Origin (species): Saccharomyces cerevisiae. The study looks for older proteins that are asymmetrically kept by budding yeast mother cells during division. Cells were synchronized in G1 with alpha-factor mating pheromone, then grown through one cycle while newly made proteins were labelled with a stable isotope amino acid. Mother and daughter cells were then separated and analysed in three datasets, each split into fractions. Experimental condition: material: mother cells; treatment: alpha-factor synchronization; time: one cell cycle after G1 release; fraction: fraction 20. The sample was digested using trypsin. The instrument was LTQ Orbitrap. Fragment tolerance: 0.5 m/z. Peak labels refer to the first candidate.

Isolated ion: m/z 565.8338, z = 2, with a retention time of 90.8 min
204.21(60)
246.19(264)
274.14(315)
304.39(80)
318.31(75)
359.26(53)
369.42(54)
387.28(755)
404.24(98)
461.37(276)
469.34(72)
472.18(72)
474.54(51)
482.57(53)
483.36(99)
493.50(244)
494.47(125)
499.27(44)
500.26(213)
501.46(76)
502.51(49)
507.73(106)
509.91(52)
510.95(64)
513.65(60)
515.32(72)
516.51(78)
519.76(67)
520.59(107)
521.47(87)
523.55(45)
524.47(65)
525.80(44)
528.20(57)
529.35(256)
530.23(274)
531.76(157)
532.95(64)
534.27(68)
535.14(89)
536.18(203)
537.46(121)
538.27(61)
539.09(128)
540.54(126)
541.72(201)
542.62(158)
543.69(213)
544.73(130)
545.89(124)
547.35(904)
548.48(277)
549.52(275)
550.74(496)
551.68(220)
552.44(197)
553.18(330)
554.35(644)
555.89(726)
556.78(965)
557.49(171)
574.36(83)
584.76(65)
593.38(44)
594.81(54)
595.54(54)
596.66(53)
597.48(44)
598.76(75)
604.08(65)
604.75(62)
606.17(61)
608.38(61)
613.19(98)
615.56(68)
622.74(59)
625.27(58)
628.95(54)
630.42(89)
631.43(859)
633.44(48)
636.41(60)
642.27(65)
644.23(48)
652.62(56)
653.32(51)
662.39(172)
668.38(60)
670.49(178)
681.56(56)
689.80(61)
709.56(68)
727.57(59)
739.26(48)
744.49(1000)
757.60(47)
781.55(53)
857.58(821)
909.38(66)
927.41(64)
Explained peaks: 204.21 y2+ +GK; 404.24 y4+ +SI; 461.37 y5+ +G; 574.36 y6+ +L; 631.43 y7+ +G; 744.49 y8+ +L; 857.58 y9+ +I; 274.14 b2+ +C[Carbamidomethyl]L; 387.28 b3+ +I; 500.26 b4+ +L; 670.49 b6+ +GL; 246.19 a2+; 359.26 a3+; 529.35 a5+; 556.78 parent-H2O++; 501.46 b4+ iso1
Top hit: C[Carbamidomethyl]LILGLGSIGK
Match probability: 99%
Not ruled out: -
Mods: carbamidomethylation on C1; Molecular formula: C50H91N13O14S; Calculated monoisotopic mass: 1129.6529 Da; Error: +0.1 ppm; Explained intensity: 38%; Cleavages seen: 7 of 10; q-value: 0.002; Protein match: Putative 2-hydroxyacid dehydrogenase YGL185C (YGL185C, P53100); Protein positions: 200-210; Protein's organism: Saccharomyces cerevisiae